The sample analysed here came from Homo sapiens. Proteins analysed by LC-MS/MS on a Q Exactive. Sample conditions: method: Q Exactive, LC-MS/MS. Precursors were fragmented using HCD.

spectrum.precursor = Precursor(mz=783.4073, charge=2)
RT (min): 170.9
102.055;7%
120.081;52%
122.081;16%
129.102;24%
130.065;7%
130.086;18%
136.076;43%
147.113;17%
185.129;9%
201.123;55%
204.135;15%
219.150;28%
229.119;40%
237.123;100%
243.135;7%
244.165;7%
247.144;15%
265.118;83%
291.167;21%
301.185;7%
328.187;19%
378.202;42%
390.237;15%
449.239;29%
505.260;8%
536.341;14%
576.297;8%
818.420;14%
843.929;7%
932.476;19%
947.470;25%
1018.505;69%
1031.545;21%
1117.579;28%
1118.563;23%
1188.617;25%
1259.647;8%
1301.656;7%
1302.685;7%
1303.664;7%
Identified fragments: y1 147.113, y2 204.135, y3 291.167, y4 390.237, y5 505.260, y6 576.297, y8 818.420, y9 947.470, y10 1018.505, y11 1117.579, y12 1188.617, b2 265.118, b3 378.202, b4 449.239, y1-H2O 129.102, y1-NH3 130.086, a2 237.123, int LA 185.129, int EL 243.135, imm E 102.055, imm Y 136.076
Best candidate: TYLAVAEELADVSGK [0.99]
Precursor mass error: +1.0 ppm
Share of listed intensity explained: 63%
Cleavages seen: 12 of 14
Protein: Retinol dehydrogenase 13 (RDH13, Q8NBN7)
Residues: 272-286
Protein's organism: Homo sapiens
Neutral mass: 1564.800 Da
Order not shown by the fragments: T1-Y2, E8-L9